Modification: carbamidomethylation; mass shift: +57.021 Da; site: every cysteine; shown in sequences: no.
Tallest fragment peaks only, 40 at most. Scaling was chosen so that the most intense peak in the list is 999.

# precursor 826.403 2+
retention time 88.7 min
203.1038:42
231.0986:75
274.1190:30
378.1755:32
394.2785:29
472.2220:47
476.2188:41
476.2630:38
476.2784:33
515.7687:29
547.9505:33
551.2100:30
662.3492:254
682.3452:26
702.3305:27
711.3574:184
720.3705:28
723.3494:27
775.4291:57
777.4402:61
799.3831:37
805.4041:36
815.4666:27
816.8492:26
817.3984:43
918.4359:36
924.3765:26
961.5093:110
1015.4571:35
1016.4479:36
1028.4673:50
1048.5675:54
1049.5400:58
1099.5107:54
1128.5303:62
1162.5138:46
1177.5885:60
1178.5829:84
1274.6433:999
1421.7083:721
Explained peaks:
ion	m/z
a2+	203.10
b2+	231.10
internal SW	274.12
y4+	476.28
y8-H2O++	515.77
y5+	662.35
y11++	711.36
y6+	775.43
precursor-H2O++	817.40
y7+	961.51
y9+	1177.59
y9+ iso1	1178.58
y10+	1274.64
y11+	1421.71
Rank 1: TEFPESWLWTDIK
Confidence in the match: very high
Elemental formula: C79H110N16O23 | Intensity explained: 73% | Source protein: Uncharacterized protein (LOC116042790, A0A8C9WZR1) | Position in protein: 753-765

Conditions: Proteins were subjected to digestion with trypsin. Tandem mass spectra were obtained on timsTOF Pro.